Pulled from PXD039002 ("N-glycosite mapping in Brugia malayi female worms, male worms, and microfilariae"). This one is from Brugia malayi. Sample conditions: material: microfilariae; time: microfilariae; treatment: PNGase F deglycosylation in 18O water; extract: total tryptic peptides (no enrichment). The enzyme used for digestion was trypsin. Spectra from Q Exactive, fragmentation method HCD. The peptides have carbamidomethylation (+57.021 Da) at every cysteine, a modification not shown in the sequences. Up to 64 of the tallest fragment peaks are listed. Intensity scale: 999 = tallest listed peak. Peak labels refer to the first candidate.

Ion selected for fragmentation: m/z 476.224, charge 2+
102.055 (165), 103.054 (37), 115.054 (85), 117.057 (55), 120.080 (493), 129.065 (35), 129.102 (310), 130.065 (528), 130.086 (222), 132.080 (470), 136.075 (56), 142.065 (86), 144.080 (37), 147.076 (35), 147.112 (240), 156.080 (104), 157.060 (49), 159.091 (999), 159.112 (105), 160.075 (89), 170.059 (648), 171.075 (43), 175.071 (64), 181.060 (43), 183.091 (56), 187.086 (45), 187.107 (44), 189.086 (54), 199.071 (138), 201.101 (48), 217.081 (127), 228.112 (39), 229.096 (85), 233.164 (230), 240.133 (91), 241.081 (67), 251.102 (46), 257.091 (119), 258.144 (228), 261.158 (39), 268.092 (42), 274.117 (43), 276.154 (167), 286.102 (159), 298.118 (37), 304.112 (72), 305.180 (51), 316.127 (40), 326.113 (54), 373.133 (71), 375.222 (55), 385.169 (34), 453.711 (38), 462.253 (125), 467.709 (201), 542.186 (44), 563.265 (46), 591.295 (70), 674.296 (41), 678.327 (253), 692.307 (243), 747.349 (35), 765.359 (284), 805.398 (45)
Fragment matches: 147.112: y1, 276.154: y2, 375.222: y3, 462.253: y4, 591.295: y5, 678.327: y6, 765.359: y7, 274.117: b2, 129.102: y1-H2O, 130.086: y1-NH3, 258.144: y2-H2O, 747.349: y7-H2O, 467.709: prec-NH3²⁺, 286.102: SSE-H2O internal, 304.112: SSE internal, 102.055: imm E, 159.091: imm W
Best hit: WSSESVEK
ID confidence: very strong
PTMs: none; Elemental formula: C41H62N10O16; Calculated monoisotopic mass: 950.4345 Da; Bonds covered: 7 of 7; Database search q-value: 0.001; Residues the ladder does not order: none